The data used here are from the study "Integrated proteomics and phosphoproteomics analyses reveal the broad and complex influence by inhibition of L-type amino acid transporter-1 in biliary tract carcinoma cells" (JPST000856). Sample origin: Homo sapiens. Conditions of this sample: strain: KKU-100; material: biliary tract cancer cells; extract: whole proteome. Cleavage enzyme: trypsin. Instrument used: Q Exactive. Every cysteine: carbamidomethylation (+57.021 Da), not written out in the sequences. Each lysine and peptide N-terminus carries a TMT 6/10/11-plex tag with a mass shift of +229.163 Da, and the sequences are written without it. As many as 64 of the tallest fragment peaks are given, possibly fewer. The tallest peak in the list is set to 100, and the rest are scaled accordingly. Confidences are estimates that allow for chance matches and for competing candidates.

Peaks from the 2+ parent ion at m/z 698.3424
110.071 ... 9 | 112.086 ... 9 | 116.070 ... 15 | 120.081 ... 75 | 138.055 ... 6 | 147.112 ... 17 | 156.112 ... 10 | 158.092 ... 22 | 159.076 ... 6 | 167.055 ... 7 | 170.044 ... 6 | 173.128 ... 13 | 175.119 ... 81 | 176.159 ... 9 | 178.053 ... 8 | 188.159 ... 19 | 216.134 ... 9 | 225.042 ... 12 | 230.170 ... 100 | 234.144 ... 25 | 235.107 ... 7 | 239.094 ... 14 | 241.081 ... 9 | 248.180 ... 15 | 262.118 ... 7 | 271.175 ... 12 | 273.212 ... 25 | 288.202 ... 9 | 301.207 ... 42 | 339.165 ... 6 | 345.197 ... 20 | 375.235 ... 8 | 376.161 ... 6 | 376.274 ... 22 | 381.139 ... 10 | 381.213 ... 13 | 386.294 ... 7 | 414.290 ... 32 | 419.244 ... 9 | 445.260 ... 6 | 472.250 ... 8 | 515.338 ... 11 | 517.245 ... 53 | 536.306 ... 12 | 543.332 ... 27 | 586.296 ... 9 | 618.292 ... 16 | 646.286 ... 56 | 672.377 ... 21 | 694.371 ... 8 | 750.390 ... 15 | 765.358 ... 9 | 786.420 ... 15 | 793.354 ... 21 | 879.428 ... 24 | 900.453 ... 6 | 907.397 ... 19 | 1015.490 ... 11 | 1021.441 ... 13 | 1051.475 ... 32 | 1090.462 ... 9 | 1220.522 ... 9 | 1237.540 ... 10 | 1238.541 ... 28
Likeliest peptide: DGDEFNNSIR
Posterior probability: 99%
Modified residues: only the fixed ones; Observed mass: 1394.670 Da; Stretches of unproven order: G2-D3
Peak labels:
112.086,imm R-NH3
120.081,imm F
158.092,y1-NH3+
175.119,y1+
230.170,intact tag
262.118,internal FN
271.175,y2-NH3+
288.202,y2+
345.197,b1+
375.235,y3+
376.161,internal FNN
472.250,y4-NH3+
517.245,b3+
586.296,y5-NH3+
618.292,a4+
646.286,b4+
750.390,y6+
765.358,a5+
793.354,b5+
879.428,y7+
907.397,b6+
1021.441,b7+
1051.475,y9+
1090.462,b8-H2O+